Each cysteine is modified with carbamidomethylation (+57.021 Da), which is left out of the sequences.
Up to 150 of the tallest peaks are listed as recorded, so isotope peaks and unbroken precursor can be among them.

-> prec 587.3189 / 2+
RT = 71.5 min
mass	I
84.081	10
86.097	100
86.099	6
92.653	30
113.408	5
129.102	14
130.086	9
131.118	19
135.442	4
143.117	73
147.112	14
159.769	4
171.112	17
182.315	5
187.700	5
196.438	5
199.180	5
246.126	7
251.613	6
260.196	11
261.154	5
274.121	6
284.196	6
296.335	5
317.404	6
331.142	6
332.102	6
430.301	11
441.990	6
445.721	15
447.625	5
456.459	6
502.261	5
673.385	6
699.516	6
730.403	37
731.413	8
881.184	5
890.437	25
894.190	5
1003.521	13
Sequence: GILCGNEGILK
Confidence: 0.99
Other candidates: none found
Calculated monoisotopic mass: 1172.6223 Da; Explained intensity: 73%; Bonds covered: 7 of 10; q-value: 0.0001; Protein match: Desmoplakin (DSP, A0A671Y523); Protein's organism: Sparus aurata; Precursor neutral mass: 1172.623 Da; Order not shown by the fragments: G1-I2, N6-E7, G8-I9
Annotation: 84.08 imm(K-17), 86.10 imm(L/I), 129.10 y1-18, 130.09 y1-17, 143.12 a2, 147.11 y1, 171.11 b2, 246.13 LC-28 internal, 260.20 y2, 274.12 LC internal, 284.20 b3, 331.14 LCG internal, 332.10 CGN internal, 430.30 y4, 445.72 y8^2, 502.26 y9^2, 673.39 y6, 730.40 y7, 731.41 y7 M+1, 890.44 y8, 1003.52 y9

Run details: Taxonomy: Sparus aurata. Sample details: material: skin mucus; treatment: hypoxia. Enzymatic digestion was performed using trypsin. Spectra from Q Exactive.